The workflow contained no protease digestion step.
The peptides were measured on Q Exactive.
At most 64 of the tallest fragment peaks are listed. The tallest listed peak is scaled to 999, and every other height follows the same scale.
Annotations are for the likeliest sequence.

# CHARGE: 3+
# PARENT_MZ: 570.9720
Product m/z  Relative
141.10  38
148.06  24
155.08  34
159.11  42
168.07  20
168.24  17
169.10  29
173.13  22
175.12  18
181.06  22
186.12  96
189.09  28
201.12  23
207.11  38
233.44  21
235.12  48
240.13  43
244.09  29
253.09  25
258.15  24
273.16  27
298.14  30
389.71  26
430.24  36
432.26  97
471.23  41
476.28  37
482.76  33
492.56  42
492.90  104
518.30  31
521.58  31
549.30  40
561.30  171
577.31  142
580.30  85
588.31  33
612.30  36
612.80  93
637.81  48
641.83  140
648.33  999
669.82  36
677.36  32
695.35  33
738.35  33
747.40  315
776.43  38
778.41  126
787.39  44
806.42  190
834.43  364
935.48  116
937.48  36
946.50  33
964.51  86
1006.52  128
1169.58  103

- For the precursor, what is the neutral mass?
  1709.894 Da, where the mass equals 3 times (m/z − 1.00728).

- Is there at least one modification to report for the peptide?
  Nope.

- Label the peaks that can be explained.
    432.26 y4+
  561.30 y5+
  648.33 y6+
  747.40 y7+
  834.43 y8+
  935.48 y9+
  1006.52 y10+
  1169.58 y11+
  806.42 y15++
  776.43 b7+
  964.51 b9+
  482.76 b9++
  258.15 y3-H2O+
  430.24 b8-H2O++
  946.50 b9-H2O+
  173.13 int. SL-CO
  186.12 int. GK
  189.09 int. TS
  201.12 int. SL
  549.30 int. KEKY

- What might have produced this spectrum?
    VGKEKYATSVSERSLG - 99%

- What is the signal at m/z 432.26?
  The identity of the m/z 432.26 peak is y4+: the last 4 residues (RSLG), charge 1+.

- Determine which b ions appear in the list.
  b7 and b9.

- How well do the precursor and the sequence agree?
  Taking 570.9722 as the calculated m/z, the error equals -0.4 ppm.

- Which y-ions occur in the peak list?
  y4, y5, y6, y7, y8, y9, y10, y11 and y15.